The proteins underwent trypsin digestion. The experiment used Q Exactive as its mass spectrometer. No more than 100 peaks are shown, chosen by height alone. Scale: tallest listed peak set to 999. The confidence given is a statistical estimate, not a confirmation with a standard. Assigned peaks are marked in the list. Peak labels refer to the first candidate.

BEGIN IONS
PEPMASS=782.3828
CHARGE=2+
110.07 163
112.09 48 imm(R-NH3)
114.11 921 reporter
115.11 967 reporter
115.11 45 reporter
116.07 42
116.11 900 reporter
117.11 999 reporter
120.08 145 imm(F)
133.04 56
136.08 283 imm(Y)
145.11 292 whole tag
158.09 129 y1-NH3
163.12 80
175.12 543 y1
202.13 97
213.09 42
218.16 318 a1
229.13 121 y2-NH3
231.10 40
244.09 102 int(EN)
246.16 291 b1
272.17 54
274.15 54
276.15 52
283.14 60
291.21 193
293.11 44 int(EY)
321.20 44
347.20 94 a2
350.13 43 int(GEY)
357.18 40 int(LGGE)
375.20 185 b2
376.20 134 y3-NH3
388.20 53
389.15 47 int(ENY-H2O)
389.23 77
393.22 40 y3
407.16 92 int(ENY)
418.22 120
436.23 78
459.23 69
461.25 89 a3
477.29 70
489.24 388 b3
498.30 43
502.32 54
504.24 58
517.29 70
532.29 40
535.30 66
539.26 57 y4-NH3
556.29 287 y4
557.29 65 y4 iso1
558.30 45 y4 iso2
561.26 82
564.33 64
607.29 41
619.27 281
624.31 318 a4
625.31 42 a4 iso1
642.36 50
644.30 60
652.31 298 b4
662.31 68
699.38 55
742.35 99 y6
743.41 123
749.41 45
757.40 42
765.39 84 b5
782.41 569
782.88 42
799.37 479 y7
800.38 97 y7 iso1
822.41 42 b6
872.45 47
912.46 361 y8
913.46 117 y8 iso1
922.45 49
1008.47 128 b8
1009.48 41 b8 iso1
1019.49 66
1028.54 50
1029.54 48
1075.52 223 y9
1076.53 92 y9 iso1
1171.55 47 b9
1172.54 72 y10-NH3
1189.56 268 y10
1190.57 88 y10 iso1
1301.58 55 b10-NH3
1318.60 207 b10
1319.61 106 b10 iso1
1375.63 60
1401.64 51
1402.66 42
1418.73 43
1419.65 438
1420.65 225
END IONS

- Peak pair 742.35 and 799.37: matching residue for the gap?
  A gap of 57.02 fits glycine (G), residue mass 57.02.

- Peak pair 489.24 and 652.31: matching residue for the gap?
  The spacing comes out at 163.07. That corresponds to tyrosine (Y), residue mass 163.06.

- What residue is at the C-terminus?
  R, arginine.

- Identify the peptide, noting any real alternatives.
    [iTRAQ4plex]-TENYLGGEYFAR 99%

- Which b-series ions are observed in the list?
  b1, b2, b3, b4, b5, b6, b8, b9 and b10.

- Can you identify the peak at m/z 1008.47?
  The ion at m/z 1008.47 is b8, corresponding to the first 8 residues (TENYLGGE), charge 1+.

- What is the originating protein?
  AMP deaminase 3 (Ampd3, O08739), residues 407 to 418.

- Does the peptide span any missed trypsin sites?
  It has none.